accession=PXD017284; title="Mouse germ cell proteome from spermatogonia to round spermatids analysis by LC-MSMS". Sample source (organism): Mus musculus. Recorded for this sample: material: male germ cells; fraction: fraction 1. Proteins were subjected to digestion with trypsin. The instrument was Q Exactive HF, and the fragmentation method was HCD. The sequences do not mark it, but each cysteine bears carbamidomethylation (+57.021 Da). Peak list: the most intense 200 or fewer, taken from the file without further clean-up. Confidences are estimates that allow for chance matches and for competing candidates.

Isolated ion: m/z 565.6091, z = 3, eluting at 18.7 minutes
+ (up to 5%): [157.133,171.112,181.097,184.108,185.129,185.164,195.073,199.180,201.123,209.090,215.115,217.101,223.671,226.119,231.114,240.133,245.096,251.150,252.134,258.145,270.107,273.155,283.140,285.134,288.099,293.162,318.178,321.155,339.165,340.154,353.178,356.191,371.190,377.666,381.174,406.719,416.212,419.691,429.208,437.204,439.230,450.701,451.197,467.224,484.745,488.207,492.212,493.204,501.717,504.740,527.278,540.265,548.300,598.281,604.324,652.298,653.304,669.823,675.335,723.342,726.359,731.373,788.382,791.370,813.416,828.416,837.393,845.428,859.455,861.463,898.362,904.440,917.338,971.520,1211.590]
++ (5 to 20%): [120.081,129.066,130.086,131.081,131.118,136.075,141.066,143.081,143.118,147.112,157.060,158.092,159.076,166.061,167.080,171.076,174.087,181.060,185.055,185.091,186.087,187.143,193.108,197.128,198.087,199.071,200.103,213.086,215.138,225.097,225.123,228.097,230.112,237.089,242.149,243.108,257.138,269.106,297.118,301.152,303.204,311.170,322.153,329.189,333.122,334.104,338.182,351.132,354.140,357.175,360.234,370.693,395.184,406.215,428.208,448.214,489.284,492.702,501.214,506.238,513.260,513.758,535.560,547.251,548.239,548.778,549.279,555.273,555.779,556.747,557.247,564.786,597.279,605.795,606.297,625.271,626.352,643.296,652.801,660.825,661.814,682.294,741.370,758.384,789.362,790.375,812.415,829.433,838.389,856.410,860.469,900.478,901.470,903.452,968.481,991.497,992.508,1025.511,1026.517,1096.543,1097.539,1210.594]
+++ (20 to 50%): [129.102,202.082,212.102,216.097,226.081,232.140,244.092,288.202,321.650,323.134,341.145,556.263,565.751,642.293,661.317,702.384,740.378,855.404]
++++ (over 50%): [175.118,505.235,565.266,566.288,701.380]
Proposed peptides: {"NELQNAGIDNHEGKR": "99%"}
Modified residues: none
Molecular formula: C68H111N25O26
Theoretical neutral mass: 1693.8132 Da
Precursor mass error: -4.6 ppm
Explained intensity: 28%
From protein: Structural maintenance of chromosomes protein 1B (Smc1b, Q920F6)
Residues: 482-496
Residues the ladder does not order: N1-E2, N10-H11, G13-K14
Fragment annotation: 175.118 y1 | 216.097 a2 | 244.092 b2 | 226.081 b2-H2O | 855.404 y7 | 661.317 y12-NH3 2+ | 740.378 y6 | 1025.511 y9 | 597.279 y11-NH3 2+ | 513.260 y9 2+ | 158.092 y1-NH3 | 360.234 y3 | 489.284 y4 | 357.175 b3 | 242.149 internal AGI | 243.108 internal NAG | 1096.543 y10 | 548.778 y10 2+ | 1210.594 y11 | 605.795 y11 2+ | 660.825 y12-H2O 2+ | 856.410 y7 iso1 | 661.814 y12-NH3 2+ iso1 | 1026.517 y9 iso1 | 428.208 y7 2+ | 370.693 y6 2+ | 549.279 y10 2+ iso1 | 513.758 y9 2+ iso1 | 606.297 y11 2+ iso1 | 968.481 y8 | 1097.539 y10 iso1 | 838.389 y7-NH3 | 1211.590 y11 iso1 | 669.823 y12 2+ | 652.298 b6-H2O | 371.190 internal ELQ | 723.342 y6-NH3 | 356.191 internal LQN | 419.691 y7-NH3 2+ | 726.359 y13 2+ | 339.165 b3-H2O | 484.745 y8 2+ | 504.740 y9-NH3 2+ | 245.096 b2 iso1 | 353.178 internal ELQ-H2O | 340.154 b3-NH3 | 540.265 y10-NH3 2+ | 217.101 a2 iso1 | 467.224 b4-H2O | 653.304 b6-H2O iso1 | 837.393 y7-H2O